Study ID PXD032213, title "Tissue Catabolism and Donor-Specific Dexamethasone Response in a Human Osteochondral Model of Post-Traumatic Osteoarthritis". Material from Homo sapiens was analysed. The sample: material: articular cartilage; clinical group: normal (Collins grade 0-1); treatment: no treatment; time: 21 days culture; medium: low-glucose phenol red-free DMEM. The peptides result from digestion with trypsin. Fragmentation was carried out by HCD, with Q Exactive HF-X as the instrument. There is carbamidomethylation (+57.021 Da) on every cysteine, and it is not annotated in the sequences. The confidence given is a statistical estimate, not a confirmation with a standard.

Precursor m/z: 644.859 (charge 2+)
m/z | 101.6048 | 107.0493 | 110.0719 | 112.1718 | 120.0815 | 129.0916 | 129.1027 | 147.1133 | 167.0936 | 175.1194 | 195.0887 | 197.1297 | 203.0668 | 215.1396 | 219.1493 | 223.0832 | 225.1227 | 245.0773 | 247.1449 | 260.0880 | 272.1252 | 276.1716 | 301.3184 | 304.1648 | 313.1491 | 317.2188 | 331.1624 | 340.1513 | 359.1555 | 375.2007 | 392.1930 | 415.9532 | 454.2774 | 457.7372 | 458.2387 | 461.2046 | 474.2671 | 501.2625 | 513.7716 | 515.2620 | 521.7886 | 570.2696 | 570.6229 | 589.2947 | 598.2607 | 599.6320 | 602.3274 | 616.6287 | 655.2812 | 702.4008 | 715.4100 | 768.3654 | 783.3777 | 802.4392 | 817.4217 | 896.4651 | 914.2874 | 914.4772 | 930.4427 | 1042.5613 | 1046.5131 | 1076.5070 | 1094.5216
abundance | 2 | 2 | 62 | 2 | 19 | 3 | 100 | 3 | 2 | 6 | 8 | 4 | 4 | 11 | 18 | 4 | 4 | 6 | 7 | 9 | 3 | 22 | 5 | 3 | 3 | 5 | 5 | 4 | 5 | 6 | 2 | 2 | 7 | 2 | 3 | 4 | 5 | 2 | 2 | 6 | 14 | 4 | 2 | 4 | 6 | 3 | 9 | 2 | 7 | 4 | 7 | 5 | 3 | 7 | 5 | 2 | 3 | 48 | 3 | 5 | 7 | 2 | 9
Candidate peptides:
- VFKPDTFHGLK, near certain
Chemical formula: C62H93N15O15 | Theoretical neutral mass: 1287.6976 Da | Intensity explained: 61% | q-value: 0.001 | Protein match: Prolargin (PRELP, P51888) | Location: 211-221 | Taxon: Homo sapiens | Precursor neutral mass: 1287.703 Da
Identified fragments:
147.1133,y_1
317.2188,y_3
454.2774,y_4
702.4008,y_6
817.4217,y_7
914.4772,y_8
457.7372,y_8++
1042.5613,y_9
521.7886,y_9++
247.1449,b_2
515.2620,b_9++
129.1027,y_1-H2O
896.4651,y_8-H2O
219.1493,a_2
461.2046,int(PDTF)
598.2607,int(PDTFH)
655.2812,int(PDTFHG)
110.0719,Imm-H
120.0815,Imm-F